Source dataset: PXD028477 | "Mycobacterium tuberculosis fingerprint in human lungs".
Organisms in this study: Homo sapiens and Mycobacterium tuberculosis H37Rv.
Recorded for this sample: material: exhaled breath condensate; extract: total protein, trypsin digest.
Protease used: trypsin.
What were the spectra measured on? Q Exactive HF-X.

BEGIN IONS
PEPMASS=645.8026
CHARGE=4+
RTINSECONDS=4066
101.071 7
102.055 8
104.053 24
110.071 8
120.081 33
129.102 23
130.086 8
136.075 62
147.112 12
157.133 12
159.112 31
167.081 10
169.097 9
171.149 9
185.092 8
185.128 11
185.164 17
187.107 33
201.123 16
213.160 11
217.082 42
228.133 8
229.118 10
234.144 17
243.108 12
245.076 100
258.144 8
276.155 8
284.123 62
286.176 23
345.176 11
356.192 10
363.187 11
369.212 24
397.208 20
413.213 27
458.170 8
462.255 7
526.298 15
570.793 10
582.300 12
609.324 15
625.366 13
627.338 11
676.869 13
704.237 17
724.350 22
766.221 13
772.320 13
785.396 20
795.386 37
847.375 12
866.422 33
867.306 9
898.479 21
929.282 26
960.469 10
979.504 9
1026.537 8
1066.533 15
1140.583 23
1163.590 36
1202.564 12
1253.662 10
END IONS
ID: MPC(cys)AEDYLSVVLNQLC(cam)VLHEK
Conf.: fair, 80%
Neutral mass: 2579.181 Da
Fragment assignments:
  101.071 imm Q
  102.055 imm E
  104.053 imm M
  110.071 imm H
  129.102 y1-H2O+
  130.086 y1-NH3+
  136.075 imm Y
  147.112 y1+
  258.144 y2-H2O+
  276.155 y2+
  286.176 int(SVV)
  356.192 int(LNQ)
  413.213 y3+
  526.298 y4+
  570.793 y9++
  625.366 y5+
  627.338 y10++
  676.869 y11++
  766.221 b6+
  785.396 y6+
  898.479 y7+
  929.282 b7+
  1026.537 y8+
  1140.583 y9+
  1253.662 y10+